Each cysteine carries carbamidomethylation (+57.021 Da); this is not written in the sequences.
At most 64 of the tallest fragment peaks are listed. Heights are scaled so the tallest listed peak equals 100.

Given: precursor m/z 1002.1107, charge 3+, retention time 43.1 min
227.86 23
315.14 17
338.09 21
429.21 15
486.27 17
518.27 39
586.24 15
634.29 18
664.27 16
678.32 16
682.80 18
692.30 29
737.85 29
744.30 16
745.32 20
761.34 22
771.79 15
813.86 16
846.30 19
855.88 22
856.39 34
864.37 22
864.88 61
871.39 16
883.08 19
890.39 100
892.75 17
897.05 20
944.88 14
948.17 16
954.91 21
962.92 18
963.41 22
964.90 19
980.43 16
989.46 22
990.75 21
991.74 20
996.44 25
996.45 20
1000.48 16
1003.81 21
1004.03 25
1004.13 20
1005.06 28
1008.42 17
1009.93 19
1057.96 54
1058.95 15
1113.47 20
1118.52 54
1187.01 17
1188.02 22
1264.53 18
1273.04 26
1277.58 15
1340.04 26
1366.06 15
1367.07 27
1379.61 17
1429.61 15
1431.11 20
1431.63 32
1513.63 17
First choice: ILVENSDHEEDTMLTCQVEQDGWQK - moderate, 65%
Precursor neutral mass: 3003.310 Da
Peaks accounted for:
y4	518.27
y6	761.34
y7	890.39
y8	989.46
y22^2	1340.04
b13	1513.63
b14^2	813.86
b15^2	864.37
b17^2	1008.42
b18^2	1057.96
b24^2	1429.61
b11-NH3	1264.53
b12-H2O^2	682.80
b15-NH3^2	855.88
b19-H2O^2	1113.47
p-NH3^3	996.44
b15-NH3^2 13C	856.39

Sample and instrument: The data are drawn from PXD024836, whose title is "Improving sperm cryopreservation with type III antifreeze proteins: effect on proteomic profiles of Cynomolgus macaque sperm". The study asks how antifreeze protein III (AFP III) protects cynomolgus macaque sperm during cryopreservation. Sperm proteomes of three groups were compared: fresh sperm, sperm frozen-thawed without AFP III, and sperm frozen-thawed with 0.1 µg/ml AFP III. The sample: organism: Macaca fascicularis; material: sperm. The protease used was trypsin. Mass spectrometer: timsTOF Pro.